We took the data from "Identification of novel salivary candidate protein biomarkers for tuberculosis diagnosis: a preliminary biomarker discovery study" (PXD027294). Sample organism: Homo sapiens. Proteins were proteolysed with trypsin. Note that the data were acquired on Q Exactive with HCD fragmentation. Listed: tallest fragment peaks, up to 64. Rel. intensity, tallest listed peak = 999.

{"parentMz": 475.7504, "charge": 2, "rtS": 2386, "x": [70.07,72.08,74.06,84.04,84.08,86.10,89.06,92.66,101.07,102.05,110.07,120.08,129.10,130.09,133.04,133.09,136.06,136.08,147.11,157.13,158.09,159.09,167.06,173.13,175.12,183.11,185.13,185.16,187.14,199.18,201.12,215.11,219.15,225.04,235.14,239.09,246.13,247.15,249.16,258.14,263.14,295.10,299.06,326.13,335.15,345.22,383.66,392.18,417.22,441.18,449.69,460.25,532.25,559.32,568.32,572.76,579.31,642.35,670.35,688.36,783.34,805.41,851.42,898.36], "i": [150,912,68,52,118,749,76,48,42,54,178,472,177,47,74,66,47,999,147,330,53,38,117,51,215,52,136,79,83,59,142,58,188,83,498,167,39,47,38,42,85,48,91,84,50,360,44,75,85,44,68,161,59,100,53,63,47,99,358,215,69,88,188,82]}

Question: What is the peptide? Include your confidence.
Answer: {"VYT(fo)VDLGR": 0.90}

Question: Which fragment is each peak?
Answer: 175.12 -> y1; 345.22 -> y3; 460.25 -> y4; 559.32 -> y5; 688.36 -> y6; 851.42 -> y7; 263.14 -> b2; 392.18 -> b3; 158.09 -> y1-NH3; 215.11 -> y2-NH3; 670.35 -> y6-H2O; 235.14 -> a2; 72.08 -> imm V; 86.10 -> imm L/I; 136.08 -> imm Y

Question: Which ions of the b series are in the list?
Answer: b2 and b3.

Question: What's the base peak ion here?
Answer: mz=136.08; ion=imm Y; description=the immonium ion of tyrosine